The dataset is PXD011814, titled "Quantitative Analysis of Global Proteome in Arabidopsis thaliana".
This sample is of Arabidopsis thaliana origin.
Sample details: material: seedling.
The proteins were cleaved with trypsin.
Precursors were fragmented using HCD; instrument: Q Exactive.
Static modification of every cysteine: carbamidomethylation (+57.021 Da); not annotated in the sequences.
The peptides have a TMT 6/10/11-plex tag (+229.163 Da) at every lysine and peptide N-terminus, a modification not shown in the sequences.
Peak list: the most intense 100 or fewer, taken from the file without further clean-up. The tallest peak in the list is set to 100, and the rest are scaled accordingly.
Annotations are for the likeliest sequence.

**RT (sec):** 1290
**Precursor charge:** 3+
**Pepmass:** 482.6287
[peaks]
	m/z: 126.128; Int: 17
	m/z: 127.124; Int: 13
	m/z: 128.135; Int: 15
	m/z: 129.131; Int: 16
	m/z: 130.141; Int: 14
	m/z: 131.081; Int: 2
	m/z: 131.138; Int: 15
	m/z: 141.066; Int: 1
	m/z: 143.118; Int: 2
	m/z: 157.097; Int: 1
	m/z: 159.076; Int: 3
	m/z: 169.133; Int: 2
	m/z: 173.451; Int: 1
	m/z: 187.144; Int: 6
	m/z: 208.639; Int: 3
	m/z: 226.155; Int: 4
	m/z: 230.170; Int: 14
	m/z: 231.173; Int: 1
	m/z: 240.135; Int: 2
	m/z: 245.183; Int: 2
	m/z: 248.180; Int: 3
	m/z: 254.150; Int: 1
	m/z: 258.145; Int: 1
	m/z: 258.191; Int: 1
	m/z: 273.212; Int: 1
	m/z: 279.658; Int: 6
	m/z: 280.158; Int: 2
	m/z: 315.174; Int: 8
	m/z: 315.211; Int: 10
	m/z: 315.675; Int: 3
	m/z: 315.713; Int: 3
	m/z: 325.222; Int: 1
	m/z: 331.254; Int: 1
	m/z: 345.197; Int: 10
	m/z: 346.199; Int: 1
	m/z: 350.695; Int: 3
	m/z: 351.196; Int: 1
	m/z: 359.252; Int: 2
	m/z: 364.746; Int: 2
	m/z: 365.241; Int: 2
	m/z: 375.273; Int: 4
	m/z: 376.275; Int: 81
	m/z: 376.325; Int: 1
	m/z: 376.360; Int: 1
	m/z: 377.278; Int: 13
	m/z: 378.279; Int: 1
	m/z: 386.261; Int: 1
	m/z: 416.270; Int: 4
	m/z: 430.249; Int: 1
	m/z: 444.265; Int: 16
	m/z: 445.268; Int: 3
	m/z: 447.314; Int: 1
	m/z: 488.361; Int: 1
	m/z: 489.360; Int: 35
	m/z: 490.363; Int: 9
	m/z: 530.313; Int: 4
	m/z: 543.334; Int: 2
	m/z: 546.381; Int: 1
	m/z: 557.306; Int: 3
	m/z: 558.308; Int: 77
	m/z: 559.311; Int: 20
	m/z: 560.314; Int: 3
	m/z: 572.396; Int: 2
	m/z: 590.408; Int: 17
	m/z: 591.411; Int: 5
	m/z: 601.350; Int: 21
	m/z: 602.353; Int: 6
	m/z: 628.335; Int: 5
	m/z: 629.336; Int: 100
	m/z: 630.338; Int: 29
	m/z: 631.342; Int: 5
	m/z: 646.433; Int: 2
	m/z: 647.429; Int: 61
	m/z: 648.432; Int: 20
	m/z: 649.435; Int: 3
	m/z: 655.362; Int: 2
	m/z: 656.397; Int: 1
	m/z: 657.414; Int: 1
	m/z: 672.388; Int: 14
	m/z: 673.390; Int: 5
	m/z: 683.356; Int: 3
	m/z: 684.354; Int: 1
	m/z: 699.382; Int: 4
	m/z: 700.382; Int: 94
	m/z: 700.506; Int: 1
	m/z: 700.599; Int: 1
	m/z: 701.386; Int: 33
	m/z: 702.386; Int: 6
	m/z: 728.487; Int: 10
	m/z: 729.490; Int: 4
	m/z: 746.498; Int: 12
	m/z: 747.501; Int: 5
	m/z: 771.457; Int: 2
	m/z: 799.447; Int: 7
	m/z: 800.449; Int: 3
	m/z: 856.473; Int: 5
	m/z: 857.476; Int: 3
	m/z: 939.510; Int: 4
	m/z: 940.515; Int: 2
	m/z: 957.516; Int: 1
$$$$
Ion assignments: y1 +K at 376.275, y2 +I at 489.360, y2^2 at 245.183, y3 +T at 590.408, y4 +G at 647.429, y5 +V at 746.498, b1 +D at 345.197, b2 +V at 444.265, b3 +N at 558.308, b5 +AA at 700.382, b6 +V at 799.447, b7 +G at 856.473, b8 +T at 957.516, y1-NH3 at 359.252, y3-H2O at 572.396, y4-H2O^2 at 315.211, y5-H2O at 728.487, y5-H2O^2 at 364.746, y5-NH3^2 at 365.241, b5-NH3 at 683.356, b8-H2O at 939.510, a2 at 416.270, a3 at 530.313, a5 at 672.388, a6 at 771.457, int. GT-CO at 131.081, int. GT-H2O at 141.066, int. VG at 157.097, int. GT at 159.076, int. VGT-H2O at 240.135, int. VGT at 258.145, tag ion at 230.170, reporter ion at 126.128, reporter ion at 127.124, reporter ion at 128.135, reporter ion at 129.131, reporter ion at 130.141, reporter ion at 131.138, tag ion iso1 at 231.173, y4-H2O^2 iso1 at 315.713, b1 iso1 at 346.199, y1 iso1 at 377.278, y1 iso2 at 378.279, b2 iso1 at 445.268, y2 iso1 at 490.363, b3 iso1 at 559.311, b3 iso2 at 560.314, y3 iso1 at 591.411, y4 iso1 at 648.432, y4 iso2 at 649.435, a5 iso1 at 673.390, b5-NH3 iso1 at 684.354, b5 iso1 at 701.386, b5 iso2 at 702.386, y5-H2O iso1 at 729.490, y5 iso1 at 747.501, b6 iso1 at 800.449, b7 iso1 at 857.476, b8-H2O iso1 at 940.515
ID: DVNAAVGTIK
Probability correct: 99%
Alternative assignments: none
Mods: only the fixed ones | Matched intensity: 75% | Bond coverage: 8 of 9 | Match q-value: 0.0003 | Neutral mass: 1444.864 Da | Residues whose order the peaks leave open: none